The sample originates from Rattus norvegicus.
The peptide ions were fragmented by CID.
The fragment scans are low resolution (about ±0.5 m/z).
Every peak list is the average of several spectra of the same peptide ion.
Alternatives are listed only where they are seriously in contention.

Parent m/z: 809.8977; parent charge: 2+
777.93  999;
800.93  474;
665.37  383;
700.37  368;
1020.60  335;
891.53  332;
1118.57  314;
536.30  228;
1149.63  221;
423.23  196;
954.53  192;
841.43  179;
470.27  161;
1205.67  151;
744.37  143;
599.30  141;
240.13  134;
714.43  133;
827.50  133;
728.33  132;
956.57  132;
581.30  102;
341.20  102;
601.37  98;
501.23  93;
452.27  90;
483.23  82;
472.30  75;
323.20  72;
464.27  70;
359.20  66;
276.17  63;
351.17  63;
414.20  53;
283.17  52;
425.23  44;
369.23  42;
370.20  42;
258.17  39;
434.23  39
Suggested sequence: Q[-17.0265]KTEEELLEIM[+15.9949]EK (secure)
Calculated monoisotopic mass: 1617.7808 Da
Intensity explained: 58%
Protein match: Liver carboxylesterase B-1 (Q63010)
Peaks accounted for:
- b2, 240.13
- y2-H2O, 258.17
- y2, 276.17
- b3-H2O, 323.20
- b3, 341.20
- y3, 423.23
- b4-H2O, 452.27
- b4, 470.27
- y4, 536.30
- b5-H2O, 581.30
- b5, 599.30
- y5, 665.37
- a6, 700.37
- b6, 728.33
- prec-H2O 2+, 800.93
- b7, 841.43
- y7, 891.53
- b8, 954.53
- y8, 1020.60
- y9, 1149.63